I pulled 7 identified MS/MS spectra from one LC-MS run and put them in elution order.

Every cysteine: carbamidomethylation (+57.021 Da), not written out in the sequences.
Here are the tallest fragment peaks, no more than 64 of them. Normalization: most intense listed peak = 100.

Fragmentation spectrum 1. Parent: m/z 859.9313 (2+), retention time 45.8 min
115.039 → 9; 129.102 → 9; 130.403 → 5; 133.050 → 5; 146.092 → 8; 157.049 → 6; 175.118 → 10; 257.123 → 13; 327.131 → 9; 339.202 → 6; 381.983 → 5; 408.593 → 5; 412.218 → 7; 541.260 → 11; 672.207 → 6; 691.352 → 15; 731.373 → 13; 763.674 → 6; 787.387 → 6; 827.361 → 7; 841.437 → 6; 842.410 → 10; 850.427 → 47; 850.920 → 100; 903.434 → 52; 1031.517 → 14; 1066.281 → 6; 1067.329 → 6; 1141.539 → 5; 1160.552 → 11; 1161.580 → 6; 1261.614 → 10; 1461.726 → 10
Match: QQSLTEKPDAINSMR with an M+1 precursor (0.99)
Matched peaks: 175.118 is y1 +R, 691.352 is y6, 903.434 is y8 +PD, 1031.517 is y9 +K, 1160.552 is y10 +E, 1261.614 is y11 +T, 1461.726 is y13 +SL, 731.373 is y13²⁺, 257.123 is b2 +QQ, 327.131 is b3-NH3, 541.260 is b5-NH3, 850.427 is prec-H2O²⁺, 850.920 is prec-NH3²⁺, 412.218 is internal KPDA

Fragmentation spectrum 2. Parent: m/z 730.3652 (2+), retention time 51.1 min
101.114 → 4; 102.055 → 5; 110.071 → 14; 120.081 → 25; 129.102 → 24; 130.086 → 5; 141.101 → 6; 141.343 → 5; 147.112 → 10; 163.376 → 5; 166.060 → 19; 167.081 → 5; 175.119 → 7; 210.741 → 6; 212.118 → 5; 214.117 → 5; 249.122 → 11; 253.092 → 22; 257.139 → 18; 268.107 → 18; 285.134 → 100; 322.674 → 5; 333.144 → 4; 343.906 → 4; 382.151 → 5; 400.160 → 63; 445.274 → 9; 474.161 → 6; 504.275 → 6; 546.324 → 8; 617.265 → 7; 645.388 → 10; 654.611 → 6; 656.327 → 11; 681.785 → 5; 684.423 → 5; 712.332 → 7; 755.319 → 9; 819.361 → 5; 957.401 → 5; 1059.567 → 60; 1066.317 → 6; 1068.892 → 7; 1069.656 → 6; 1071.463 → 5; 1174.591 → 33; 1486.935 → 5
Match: FHDPTTDVTGLQK with an M+1 precursor (0.99)
Matched peaks: 147.112 is y1 +K, 445.274 is y4 +GLQ, 546.324 is y5 +T, 645.388 is y6 +V, 1059.567 is y10, 1174.591 is y11 +D, 656.327 is y12²⁺ +H, 285.134 is b2 +FH, 400.160 is b3 +D, 1071.463 is b10, 129.102 is y1-H2O, 130.086 is y1-NH3, 382.151 is b3-H2O, 257.139 is a2, 253.092 is internal HD, 110.071 is Imm-H, 120.081 is Imm-F

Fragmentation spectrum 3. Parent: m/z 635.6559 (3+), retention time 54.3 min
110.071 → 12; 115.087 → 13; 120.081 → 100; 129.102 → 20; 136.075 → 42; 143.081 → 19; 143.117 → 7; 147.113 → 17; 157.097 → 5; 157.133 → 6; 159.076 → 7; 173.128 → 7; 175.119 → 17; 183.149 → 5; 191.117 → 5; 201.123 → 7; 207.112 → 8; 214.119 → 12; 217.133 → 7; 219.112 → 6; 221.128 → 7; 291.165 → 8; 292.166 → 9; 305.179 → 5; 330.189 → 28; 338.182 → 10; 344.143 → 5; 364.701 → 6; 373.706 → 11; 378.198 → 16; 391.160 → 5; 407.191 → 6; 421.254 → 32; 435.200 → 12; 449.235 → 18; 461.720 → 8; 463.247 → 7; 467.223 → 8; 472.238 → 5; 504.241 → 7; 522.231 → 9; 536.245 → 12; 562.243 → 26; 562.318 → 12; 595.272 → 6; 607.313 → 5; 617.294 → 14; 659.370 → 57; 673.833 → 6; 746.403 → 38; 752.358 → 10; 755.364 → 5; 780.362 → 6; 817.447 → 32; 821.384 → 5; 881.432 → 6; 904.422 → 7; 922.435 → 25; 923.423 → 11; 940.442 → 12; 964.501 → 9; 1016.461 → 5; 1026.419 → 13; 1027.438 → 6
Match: AAALGHSGSSTFASPLASSGK with an M+1 precursor (0.99)
Matched peaks: 147.113 is y1 +K, 291.165 is y3 +SG, 378.198 is y4 +S, 449.235 is y5 +A, 562.318 is y6 +L, 659.370 is y7 +P, 330.189 is y7²⁺, 746.403 is y8 +S, 373.706 is y8²⁺, 817.447 is y9 +A, 964.501 is y10 +F, 881.432 is y19²⁺, 143.081 is b2 +AA, 214.119 is b3 +A, 940.442 is b11, 129.102 is y1-H2O, 364.701 is y8-H2O²⁺, 821.384 is b10-H2O, 922.435 is b11-H2O, 461.720 is b11-H2O²⁺, 115.087 is a2, 159.076 is internal AS, 191.117 is internal FA-CO, 219.112 is internal FA, 407.191 is internal STFA, 110.071 is Imm-H, 120.081 is Imm-F

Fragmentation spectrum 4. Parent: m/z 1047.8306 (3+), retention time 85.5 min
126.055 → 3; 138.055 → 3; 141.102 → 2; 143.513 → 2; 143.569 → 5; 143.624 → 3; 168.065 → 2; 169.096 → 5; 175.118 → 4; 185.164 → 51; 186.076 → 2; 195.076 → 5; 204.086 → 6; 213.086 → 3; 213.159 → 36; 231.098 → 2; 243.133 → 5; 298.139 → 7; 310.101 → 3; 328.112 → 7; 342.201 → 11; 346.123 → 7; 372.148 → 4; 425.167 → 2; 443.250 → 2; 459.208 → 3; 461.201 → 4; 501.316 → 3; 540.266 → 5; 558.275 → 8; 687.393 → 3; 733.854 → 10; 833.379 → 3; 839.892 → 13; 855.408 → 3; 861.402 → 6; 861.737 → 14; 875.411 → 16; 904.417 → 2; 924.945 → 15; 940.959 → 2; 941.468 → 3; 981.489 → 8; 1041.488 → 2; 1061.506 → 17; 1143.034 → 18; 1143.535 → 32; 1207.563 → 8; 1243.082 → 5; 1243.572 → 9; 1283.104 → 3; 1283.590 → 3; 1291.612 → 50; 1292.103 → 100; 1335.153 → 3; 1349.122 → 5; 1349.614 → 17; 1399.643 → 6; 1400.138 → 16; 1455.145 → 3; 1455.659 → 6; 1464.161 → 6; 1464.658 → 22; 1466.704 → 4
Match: VIETDPAEYCIVAPDTEIFCEGEAVRR with an M+2 precursor (0.99)
Matched peaks: 175.118 is y1 +R, 687.393 is y6, 1466.704 is y12, 733.854 is y12²⁺, 839.892 is y14²⁺ +PD, 875.411 is y15²⁺ +A, 924.945 is y16²⁺ +V, 981.489 is y17²⁺ +I, 1061.506 is y18²⁺ +C, 1143.034 is y19²⁺ +Y, 1207.563 is y20²⁺ +E, 1243.082 is y21²⁺ +A, 1349.122 is y23²⁺ +DP, 1399.643 is y24²⁺ +T, 1464.161 is y25²⁺ +E, 213.159 is b2 +VI, 342.201 is b3 +E, 443.250 is b4 +T, 558.275 is b5 +D, 855.408 is b8 +PAE, 1283.104 is y22-NH3²⁺, 1455.145 is y25-H2O²⁺, 1455.659 is y25-NH3²⁺, 540.266 is b5-H2O, 185.164 is a2, 1041.488 is prec-NH3³⁺, 141.102 is internal PA-CO, 169.096 is internal PA, 213.086 is internal DP, 231.098 is internal ET, 243.133 is internal IE, 298.139 is internal PAE, 328.112 is internal ETD-H2O, 346.123 is internal ETD, 459.208 is internal IETD, 461.201 is internal PAEY, 1143.535 is y19²⁺+i, 1349.614 is y23²⁺+i, 1400.138 is y24²⁺+i, 1464.658 is y25²⁺+i

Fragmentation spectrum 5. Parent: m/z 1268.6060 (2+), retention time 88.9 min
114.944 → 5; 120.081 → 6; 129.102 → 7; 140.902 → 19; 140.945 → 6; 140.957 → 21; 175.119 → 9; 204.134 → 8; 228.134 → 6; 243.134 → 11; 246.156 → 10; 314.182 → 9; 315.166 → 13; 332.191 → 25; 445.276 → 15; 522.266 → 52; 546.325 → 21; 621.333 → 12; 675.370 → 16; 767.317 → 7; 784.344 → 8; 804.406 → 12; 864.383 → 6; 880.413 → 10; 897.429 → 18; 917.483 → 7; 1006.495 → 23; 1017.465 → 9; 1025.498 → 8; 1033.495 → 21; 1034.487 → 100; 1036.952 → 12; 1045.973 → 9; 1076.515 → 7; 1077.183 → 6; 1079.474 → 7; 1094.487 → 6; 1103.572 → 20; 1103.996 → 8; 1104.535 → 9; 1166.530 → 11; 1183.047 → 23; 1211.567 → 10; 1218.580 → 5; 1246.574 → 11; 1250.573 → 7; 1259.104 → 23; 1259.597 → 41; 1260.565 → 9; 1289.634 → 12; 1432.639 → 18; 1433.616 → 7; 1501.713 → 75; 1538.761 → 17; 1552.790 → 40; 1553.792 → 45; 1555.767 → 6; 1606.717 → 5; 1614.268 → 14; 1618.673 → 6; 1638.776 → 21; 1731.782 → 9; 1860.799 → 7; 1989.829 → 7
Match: LGPSDAENLHPDADWLEETLQGK with an M+1 precursor (0.99)
Matched peaks: 204.134 is y2 +GK, 332.191 is y3 +Q, 445.276 is y4 +L, 546.325 is y5 +T, 675.370 is y6 +E, 804.406 is y7 +E, 917.483 is y8 +L, 1103.572 is y9 +W, 1218.580 is y10 +D, 1289.634 is y11 +A, 1501.713 is y13 +PD, 1638.776 is y14 +H, 1033.495 is y18²⁺, 1183.047 is y21²⁺ +PSD, 1211.567 is y22²⁺ +G, 784.344 is b8, 897.429 is b9 +L, 1034.487 is b10 +H, 1246.574 is b12 +PD, 1432.639 is b14 +AD, 1731.782 is b16 +WL, 1045.973 is b19²⁺ +EET, 1166.530 is b21²⁺ +LQ, 129.102 is y1-H2O, 314.182 is y3-H2O, 315.166 is y3-NH3, 767.317 is b8-NH3, 880.413 is b9-NH3, 1017.465 is b10-NH3, 1036.952 is b19-H2O²⁺, 1006.495 is a10, 1259.104 is prec-H2O²⁺, 1259.597 is prec-NH3²⁺, 228.134 is internal NL, 243.134 is internal LE

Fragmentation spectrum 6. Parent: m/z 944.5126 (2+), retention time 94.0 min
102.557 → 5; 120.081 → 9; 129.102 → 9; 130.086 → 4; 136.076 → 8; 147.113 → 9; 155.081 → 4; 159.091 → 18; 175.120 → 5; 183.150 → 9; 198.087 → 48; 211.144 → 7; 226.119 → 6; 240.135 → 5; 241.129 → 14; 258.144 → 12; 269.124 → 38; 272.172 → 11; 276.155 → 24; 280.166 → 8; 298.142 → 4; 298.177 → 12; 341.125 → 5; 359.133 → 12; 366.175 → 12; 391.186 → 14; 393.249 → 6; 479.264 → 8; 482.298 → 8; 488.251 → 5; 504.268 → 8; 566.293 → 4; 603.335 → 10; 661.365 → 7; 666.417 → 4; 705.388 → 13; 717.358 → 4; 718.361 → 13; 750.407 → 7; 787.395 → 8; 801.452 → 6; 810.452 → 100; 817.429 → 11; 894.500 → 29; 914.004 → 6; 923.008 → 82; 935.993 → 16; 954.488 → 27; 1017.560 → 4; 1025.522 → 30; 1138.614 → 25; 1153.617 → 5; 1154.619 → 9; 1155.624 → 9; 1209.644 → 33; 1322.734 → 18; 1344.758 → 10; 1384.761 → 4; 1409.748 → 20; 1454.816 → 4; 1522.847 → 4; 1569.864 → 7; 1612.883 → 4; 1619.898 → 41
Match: [Carbamyl]-GPAPLSLALAHVDVIDEK (0.90)
Matched peaks: 147.113 is y1 +K, 276.155 is y2 +E, 391.186 is y3 +D, 504.268 is y4 +I, 603.335 is y5 +V, 718.361 is y6 +D, 817.429 is y7 +V, 954.488 is y8 +H, 1025.522 is y9 +A, 1138.614 is y10 +L, 1209.644 is y11 +A, 1322.734 is y12 +L, 1409.748 is y13 +S, 705.388 is y13²⁺, 1522.847 is y14 +L, 1619.898 is y15 +P, 810.452 is y15²⁺, 894.500 is y17²⁺ +PA, 198.087 is b2 +[Carbamyl]-GP, 269.124 is b3 +A, 366.175 is b4 +P, 479.264 is b5 +L, 566.293 is b6 +S, 750.407 is b8 +LA, 1384.761 is b14, 1612.883 is b16 +ID, 129.102 is y1-H2O, 130.086 is y1-NH3, 258.144 is y2-H2O, 801.452 is y15-H2O²⁺, 661.365 is b7-H2O, 241.129 is a3, 935.993 is prec-NH3²⁺, 183.150 is internal PL-CO, 211.144 is internal PL, 280.166 is internal PLS-H2O, 298.177 is internal PLS, 482.298 is internal PLSLA

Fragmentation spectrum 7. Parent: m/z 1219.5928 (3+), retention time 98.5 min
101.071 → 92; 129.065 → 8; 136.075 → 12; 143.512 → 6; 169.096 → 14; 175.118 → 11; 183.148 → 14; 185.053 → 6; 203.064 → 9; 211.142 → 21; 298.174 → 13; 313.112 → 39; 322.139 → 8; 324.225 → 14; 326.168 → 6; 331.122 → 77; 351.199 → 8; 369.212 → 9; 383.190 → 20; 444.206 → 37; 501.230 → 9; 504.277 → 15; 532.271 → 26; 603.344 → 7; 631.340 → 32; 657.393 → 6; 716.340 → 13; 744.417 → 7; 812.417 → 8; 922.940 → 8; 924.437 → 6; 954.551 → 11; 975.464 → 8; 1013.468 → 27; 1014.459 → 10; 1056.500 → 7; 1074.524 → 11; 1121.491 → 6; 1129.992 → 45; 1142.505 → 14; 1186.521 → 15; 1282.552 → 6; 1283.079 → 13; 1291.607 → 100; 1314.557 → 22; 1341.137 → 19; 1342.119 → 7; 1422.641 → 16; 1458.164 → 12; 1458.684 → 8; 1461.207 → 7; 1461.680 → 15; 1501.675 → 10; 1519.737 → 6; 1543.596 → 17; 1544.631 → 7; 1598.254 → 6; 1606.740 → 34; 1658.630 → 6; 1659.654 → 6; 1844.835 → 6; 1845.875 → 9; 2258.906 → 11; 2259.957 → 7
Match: DSQLPLSAYVPLLPLNYLDNDGDEPAEEHQFR with an M+1 precursor (0.90)
Matched peaks: 175.118 is y1 +R, 716.340 is y5, 1013.468 is y8 +PAE, 1142.505 is y9 +E, 1314.557 is y11 +GD, 1658.630 is y14 +DND, 1129.992 is y19²⁺, 1186.521 is y20²⁺ +L, 1291.607 is y22²⁺ +PL, 1341.137 is y23²⁺ +V, 1458.164 is y25²⁺ +AY, 203.064 is b2 +DS, 331.122 is b3 +Q, 444.206 is b4 +L, 812.417 is b8, 975.464 is b9 +Y, 1074.524 is b10 +V, 1121.491 is y19-NH3²⁺, 1283.079 is y22-NH3²⁺, 1598.254 is y28-NH3²⁺, 185.053 is b2-H2O, 313.112 is b3-H2O, 169.096 is internal PA, 183.148 is internal LP-CO, 211.142 is internal LP, 298.174 is internal PLS, 322.139 is internal SAY, 324.225 is internal LPL, 369.212 is internal PLSA, 504.277 is internal LNYL, 532.271 is internal PLSAY, 631.340 is internal PLSAYV, 101.071 is Imm-Q, 136.075 is Imm-Y

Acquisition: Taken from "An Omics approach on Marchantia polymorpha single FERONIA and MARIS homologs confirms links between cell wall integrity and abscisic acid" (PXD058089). The specimen is from Marchantia polymorpha. Recorded for this sample: run type: fraction series; material: thallus with rhizoids; pooled conditions: Tak-1, Tak-2, Mpfer-1, Mpmri-1; extract: strong cation exchange fractionation; fraction: SCX fraction 7. Cleavage enzyme: trypsin. Precursors were fragmented using HCD; instrument: Q Exactive Plus.